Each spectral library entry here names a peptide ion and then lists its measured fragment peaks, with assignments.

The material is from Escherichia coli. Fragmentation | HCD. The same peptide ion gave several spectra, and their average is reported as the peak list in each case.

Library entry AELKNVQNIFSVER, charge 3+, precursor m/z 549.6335
120.081 ... 460 = Imm-F
129.102 ... 411
136.075 ... 526
143.118 ... 140
147.113 ... 114
155.081 ... 100
159.091 ... 98
161.092 ... 129
171.112 ... 73
173.092 ... 246 = a2
175.119 ... 307 = y1
189.087 ... 75
193.097 ... 999
199.180 ... 97
200.139 ... 73
201.086 ... 253 = b2
201.123 ... 88
221.092 ... 318
260.196 ... 136
275.124 ... 288
343.160 ... 102
350.134 ... 80
412.229 ... 115
474.282 ... 77
489.266 ... 170
490.264 ... 401 = y4
602.349 ... 163
637.329 ... 808 = y5
655.380 ... 84 = b6
681.339 ... 115
690.379 ... 86
709.322 ... 87
749.417 ... 278
761.428 ... 96
783.433 ... 78 = b7
794.423 ... 98
864.456 ... 142 = y7
878.460 ... 284
897.476 ... 130 = b8
909.446 ... 207
Posterior probability: 0.99